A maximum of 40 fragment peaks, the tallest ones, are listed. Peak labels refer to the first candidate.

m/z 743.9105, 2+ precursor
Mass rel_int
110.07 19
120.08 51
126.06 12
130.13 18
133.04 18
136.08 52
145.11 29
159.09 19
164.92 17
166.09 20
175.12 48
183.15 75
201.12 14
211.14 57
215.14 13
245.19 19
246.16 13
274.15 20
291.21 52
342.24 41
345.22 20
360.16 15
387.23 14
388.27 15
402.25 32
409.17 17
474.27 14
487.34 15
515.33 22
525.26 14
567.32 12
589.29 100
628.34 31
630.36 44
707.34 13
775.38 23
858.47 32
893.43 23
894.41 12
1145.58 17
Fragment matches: b5 (630.36), y3 (342.24), b7 (858.47), b3 (402.25), cleaved tag (145.11), b4 (515.33), b2 (345.22), y2 (245.19), b10 (1145.58), b1 (246.16)
Sequences that fit: {"[+144.1021]-TVGIDDLTGEPLI": "confident"}
Elemental formula: C63[13C]3H111N14[15N]O23; Calculated monoisotopic mass: 1485.8048 Da; Error: +1.1 ppm; Cleavages seen: 8 of 12; Source protein: GTP:AMP phosphotransferase AK3, mitochondrial (Ak3, Q9WTP7); Organism: Mus musculus; Peptide ends: one end was not made by the enzyme; Order taken from the database: D6-L7, T8-E10

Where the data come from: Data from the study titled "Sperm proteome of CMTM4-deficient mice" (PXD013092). The origin of the sample is Mus musculus. Recorded for this sample: material: sperm; itraq mix: Cmtm4 knockout and wild type. The digestion used trypsin. Spectra from Q Exactive.